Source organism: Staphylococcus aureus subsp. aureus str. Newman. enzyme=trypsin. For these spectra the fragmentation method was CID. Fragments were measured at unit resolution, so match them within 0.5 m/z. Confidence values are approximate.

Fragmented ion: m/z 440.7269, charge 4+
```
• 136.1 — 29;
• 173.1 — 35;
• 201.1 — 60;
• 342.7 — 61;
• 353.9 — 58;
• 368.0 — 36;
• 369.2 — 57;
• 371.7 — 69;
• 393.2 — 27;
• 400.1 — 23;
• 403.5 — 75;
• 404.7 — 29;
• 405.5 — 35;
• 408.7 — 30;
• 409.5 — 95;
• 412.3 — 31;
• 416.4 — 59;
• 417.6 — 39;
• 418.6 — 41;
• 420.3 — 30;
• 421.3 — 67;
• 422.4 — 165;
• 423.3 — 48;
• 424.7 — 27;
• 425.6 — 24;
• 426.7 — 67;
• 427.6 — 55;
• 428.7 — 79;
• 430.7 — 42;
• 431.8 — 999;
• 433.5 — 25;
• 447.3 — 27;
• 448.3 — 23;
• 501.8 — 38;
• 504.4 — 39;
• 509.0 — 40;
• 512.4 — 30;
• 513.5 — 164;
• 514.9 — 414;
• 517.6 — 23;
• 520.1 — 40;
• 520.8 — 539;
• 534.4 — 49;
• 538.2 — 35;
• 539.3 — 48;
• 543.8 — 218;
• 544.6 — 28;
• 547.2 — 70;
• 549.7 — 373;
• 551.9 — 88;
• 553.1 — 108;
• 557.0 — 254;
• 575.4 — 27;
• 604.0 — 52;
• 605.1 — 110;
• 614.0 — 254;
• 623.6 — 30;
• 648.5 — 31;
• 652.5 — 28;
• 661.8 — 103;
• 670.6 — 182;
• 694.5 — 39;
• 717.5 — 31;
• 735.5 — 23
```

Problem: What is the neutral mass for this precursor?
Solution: 1758.878 Da, from (m/z − 1.00728) × 4.

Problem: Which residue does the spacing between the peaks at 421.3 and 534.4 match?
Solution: Taking the difference yields 113.1, in agreement with leucine or isoleucine (L/I), residue mass 113.1.

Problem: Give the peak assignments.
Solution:
| m/z | ion |
|---|---|
| 369.2 | y3 |
| 431.8 | y8^2 |
| 513.5 | y9^2 |
| 557.0 | y10^2 |
| 614.0 | y11^2 |
| 409.5 | y11^3 |
| 670.6 | y12^2 |
| 520.8 | y14^3 |
| 549.7 | y15^3 |
| 201.1 | b2 |
| 421.3 | b4 |
| 534.4 | b5 |
| 735.5 | b7 |
| 173.1 | a2 |
| 605.1 | y11-H2O^2 or y11-NH3^2 |
| 661.8 | y12-NH3^2 or y12-H2O^2 |
| 136.1 | imm Y |

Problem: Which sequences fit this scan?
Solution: LSGYINSYGVHSIHGR
Posterior probability: 99%
Competing matches: -

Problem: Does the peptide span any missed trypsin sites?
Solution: Zero missed sites.

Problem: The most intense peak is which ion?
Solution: m/z 431.8, ion y8^2, the last 8 residues (GVHSIHGR), charge 2+.